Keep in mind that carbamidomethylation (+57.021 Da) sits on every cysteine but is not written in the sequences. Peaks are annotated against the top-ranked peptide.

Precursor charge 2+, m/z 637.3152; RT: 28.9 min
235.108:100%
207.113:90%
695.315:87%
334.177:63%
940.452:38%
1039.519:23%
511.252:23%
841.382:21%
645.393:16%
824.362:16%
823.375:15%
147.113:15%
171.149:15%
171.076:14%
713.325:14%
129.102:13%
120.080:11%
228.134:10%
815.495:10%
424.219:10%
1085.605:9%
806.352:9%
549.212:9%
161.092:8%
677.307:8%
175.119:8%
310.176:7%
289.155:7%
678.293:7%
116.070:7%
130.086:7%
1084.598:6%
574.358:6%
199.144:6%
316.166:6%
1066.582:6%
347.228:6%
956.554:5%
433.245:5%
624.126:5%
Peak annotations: y1 147.113; y2 310.176; y3 424.219; y4 511.252; y5 713.325; y6 841.382; y7 940.452; y8 1039.519; b2 235.108; b3 334.177; b4 433.245; y1-H2O 129.102; y1-NH3 130.086; y5-H2O 695.315; y6-H2O 823.375; y6-NH3 824.362; b3-H2O 316.166; a2 207.113; int(VV-CO) 171.149; int(VV) 199.144; int(VQ) 228.134; F immonium 120.080
ID: SFVVQW(ox)SNYK (fair)

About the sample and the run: The sample was sourced from Flavobacterium johnsoniae UW101. Sample conditions: strain: UW101; extract: SDS-PAGE gel bands, trypsin digest. The peptides come from proteins digested with trypsin. For these measurements the instrument was Orbitrap Fusion Lumos.